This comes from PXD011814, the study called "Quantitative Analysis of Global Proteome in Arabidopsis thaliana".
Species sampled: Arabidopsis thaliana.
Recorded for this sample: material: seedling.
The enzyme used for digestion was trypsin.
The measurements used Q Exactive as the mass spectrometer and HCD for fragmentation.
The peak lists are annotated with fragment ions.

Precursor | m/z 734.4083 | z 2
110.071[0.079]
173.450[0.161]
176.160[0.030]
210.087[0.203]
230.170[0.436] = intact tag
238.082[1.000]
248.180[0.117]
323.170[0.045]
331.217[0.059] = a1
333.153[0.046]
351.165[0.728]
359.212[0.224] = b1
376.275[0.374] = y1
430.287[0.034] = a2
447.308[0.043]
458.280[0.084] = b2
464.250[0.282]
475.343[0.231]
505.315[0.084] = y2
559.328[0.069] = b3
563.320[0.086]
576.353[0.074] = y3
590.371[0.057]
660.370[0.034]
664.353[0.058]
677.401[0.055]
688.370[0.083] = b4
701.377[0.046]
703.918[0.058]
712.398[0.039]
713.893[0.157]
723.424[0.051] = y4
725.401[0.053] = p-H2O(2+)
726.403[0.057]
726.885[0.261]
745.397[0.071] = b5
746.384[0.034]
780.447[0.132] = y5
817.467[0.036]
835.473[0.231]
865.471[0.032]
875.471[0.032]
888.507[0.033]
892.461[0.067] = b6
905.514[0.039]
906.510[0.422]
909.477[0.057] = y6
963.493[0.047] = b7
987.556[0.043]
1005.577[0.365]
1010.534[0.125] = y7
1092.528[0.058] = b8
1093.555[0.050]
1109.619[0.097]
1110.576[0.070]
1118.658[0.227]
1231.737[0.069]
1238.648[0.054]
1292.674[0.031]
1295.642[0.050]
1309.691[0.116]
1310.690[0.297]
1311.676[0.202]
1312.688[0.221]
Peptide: [+229.1629]-EVTEGFAEK[+229.1629]
Certainty: high, 99%
Modifications: a TMT 6/10/11-plex tag on the N-terminus and a TMT 6/10/11-plex tag on K9 | Bond coverage: 8 of 8 | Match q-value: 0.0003 | Neutral mass: 1466.802 Da